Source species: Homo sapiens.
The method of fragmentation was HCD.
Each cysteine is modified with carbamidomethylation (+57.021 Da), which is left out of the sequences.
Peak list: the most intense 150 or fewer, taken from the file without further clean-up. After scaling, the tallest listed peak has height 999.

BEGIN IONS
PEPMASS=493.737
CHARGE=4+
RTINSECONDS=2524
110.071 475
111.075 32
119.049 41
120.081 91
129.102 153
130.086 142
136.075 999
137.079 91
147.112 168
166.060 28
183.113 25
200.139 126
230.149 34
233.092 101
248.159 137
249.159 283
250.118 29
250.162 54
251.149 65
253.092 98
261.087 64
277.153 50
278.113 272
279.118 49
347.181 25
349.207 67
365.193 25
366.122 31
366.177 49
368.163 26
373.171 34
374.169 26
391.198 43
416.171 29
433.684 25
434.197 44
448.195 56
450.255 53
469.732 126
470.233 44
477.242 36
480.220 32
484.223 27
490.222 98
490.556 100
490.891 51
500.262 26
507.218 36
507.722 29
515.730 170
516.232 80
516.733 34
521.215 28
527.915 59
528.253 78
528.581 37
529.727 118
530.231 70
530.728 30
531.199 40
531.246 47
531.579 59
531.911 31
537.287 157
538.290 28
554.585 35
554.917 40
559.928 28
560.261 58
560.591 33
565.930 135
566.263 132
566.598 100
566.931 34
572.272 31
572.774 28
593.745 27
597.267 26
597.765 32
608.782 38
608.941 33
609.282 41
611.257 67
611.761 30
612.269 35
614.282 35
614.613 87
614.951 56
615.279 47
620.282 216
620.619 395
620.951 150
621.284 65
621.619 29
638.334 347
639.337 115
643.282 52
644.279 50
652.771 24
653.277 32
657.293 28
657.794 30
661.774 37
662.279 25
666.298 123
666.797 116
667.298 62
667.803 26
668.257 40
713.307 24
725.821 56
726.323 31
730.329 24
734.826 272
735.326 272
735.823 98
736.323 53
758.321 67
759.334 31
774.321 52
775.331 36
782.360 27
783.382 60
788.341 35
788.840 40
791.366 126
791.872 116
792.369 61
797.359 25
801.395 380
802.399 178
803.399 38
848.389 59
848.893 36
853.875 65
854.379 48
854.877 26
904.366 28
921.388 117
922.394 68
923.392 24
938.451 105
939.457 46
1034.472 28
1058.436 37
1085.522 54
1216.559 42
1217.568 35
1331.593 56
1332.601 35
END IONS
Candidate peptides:
1. LYNLHDMFHYTSTTTK - very high, 99%
PTMs: none
Monoisotopic mass: 1970.9196 Da
Share of listed intensity explained: 75%
Cleavages seen: 15 of 15
Source protein: Neuroligin-3 (NLGN3, Q9NZ94)
Organism: Homo sapiens
Observed mass: 1970.919 Da
Stretches of unproven order: none
Fragment annotation: 136.075 = imm Y; 110.071 = imm H; 620.619 = y15+++ 13C; 801.395 = y7; 638.334 = y6; 249.159 = a2; 734.826 = y12++; 735.326 = y12++ 13C; 278.113 = internal-YN; 620.282 = y15+++; 802.399 = y7 13C; 147.112 = y1; 537.287 = y5; 129.102 = y1-H2O; 620.951 = y15+++ 13C2; 130.086 = y1-NH3; 248.159 = y2; 565.930 = y14+++; 566.263 = y14+++ 13C; 469.732 = y8++; 791.366 = y13++; 666.298 = y11++; 791.872 = y13++ 13C; 666.797 = y11++ 13C; 639.337 = y6 13C; 938.451 = y8; 490.556 = y12+++ 13C; 566.598 = y14+++ 13C2; 490.222 = y12+++; 735.823 = y12++ 13C2; 253.092 = internal-HD; 137.079 = imm Y 13C; 120.081 = imm F; 528.253 = internal-YNLH; 349.207 = y3; 621.284 = y15+++ 13C3; 251.149 = internal-LH; 853.875 = b14-H2O++; 667.298 = y11++ 13C2; 792.369 = y13++ 13C2; 783.382 = y7-H2O; 848.389 = y14++; 527.915 = y13+++; 448.195 = internal-FHY; 725.821 = y12-H2O++; 1331.593 = y11; 250.162 = a2 13C; 1085.522 = y9; 450.255 = y4; 736.323 = y12++ 13C3; 490.891 = y12+++ 13C2; 277.153 = b2; 366.177 = internal-LHD; 279.118 = internal-MF; 854.379 = b14-H2O++ 13C; 939.457 = y8 13C; 470.233 = y8++ 13C; 391.198 = b3; 1216.559 = y10; 609.282 = b15+++; 531.199 = internal-HDMF; 608.782 = y10++; 803.399 = y7 13C2; 848.893 = y14++ 13C; 1217.568 = y10 13C; 1332.601 = y11 13C; 566.931 = y14+++ 13C3; 230.149 = y2-H2O; 480.220 = internal-NLHD; 111.075 = imm H 13C; 726.323 = y12-H2O++ 13C; 657.794 = y11-H2O++ 13C; 416.171 = internal-MFH; 250.118 = internal-YN-CO; 538.290 = y5 13C; 657.293 = y11-H2O++; 1034.472 = b8; 782.360 = y13-H2O++; 374.169 = b3-NH3; 667.803 = y11++ 13C3; 854.877 = b14-H2O++ 13C2; 365.193 = internal-NLH